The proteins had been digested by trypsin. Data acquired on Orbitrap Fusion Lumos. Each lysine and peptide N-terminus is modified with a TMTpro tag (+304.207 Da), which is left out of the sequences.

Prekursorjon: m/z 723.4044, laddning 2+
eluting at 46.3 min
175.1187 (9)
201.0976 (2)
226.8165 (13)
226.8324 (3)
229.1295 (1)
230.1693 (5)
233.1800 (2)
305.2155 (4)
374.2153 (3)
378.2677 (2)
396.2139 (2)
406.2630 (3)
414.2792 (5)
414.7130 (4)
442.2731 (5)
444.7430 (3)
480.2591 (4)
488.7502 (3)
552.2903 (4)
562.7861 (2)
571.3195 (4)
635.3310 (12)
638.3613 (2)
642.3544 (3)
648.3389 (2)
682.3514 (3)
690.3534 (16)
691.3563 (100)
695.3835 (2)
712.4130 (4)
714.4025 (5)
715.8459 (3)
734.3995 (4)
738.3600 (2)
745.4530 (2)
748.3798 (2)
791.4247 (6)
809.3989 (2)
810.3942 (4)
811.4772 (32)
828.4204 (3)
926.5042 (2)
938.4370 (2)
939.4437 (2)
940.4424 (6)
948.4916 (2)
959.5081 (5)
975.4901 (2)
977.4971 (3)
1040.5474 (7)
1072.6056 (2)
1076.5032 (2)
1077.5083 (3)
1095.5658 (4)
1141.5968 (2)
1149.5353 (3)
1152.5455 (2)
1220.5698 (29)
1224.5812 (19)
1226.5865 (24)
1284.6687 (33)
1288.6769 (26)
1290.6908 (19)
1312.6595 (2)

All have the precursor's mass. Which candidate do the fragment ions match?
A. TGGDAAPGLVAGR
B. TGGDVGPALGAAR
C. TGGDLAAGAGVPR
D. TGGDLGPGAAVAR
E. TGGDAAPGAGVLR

B: TGGDVGPALGAAR. b and y ions with a match: 6 for A, 12 for B, 6 for C, 7 for D and 6 for E.

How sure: 0.99
Peak labels: 175.1187 y1, 229.1295 y2-NH3, 305.2155 tag ion, 374.2153 y4, 378.2677 a1, 406.2630 b1, 635.3310 b4, 638.3613 y7-NH3, 695.3835 y8-NH3, 712.4130 y8, 714.4025 precursor-H2O++, 734.3995 b5, 791.4247 b6, 811.4772 y9, 926.5042 y10, 959.5081 b8, 1040.5474 y12, 1072.6056 b9